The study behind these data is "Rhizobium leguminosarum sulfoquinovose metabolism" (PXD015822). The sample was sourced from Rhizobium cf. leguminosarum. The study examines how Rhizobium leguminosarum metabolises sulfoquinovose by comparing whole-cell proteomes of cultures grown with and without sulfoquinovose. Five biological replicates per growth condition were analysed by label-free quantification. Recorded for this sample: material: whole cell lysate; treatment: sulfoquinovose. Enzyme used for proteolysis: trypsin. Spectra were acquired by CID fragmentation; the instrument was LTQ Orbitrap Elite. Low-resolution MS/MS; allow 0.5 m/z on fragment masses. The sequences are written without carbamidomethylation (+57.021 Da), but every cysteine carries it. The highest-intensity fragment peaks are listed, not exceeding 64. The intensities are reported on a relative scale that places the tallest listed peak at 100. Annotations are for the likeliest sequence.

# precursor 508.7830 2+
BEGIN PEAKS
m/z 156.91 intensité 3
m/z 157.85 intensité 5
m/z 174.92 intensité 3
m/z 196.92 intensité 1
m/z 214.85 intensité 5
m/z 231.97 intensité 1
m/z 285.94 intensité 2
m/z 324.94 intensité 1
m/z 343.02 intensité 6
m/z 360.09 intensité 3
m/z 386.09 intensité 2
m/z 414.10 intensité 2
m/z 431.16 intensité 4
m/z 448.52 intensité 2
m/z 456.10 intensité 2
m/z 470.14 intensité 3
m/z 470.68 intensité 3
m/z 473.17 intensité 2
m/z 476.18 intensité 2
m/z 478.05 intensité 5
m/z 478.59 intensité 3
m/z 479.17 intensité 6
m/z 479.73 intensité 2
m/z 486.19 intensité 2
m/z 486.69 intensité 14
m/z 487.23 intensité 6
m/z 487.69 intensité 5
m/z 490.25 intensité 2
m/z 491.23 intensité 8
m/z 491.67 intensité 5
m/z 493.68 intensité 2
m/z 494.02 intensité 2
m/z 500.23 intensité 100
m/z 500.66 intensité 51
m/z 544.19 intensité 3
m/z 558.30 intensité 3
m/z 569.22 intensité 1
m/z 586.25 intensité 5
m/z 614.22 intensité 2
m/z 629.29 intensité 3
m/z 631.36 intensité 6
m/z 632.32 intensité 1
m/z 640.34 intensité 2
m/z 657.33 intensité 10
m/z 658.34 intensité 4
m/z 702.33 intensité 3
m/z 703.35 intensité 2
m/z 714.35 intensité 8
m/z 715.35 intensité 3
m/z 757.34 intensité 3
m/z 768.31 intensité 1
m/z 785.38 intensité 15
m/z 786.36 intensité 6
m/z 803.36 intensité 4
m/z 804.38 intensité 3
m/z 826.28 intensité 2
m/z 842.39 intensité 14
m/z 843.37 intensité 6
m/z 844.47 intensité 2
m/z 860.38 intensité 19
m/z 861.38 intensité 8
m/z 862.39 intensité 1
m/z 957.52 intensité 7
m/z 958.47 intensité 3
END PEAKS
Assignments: 174.92 is y1; 360.09 is y4; 431.16 is y5; 473.17 is b5; 500.66 is parent-17^2+; 544.19 is y6; 558.30 is a6; 586.25 is b6; 629.29 is a7; 631.36 is y7; 632.32 is y7 isotope; 640.34 is b7-17; 657.33 is b7; 658.34 is b7 isotope; 702.33 is y8; 703.35 is y8 isotope; 714.35 is b8; 715.35 is b8 isotope; 757.34 is a9; 785.38 is b9; 803.36 is y9; 804.38 is y9 isotope; 842.39 is b10; 860.38 is y10; 861.38 is y10 isotope
Top hit: RGTASLAGAGR 99%
Explained intensity: 44% | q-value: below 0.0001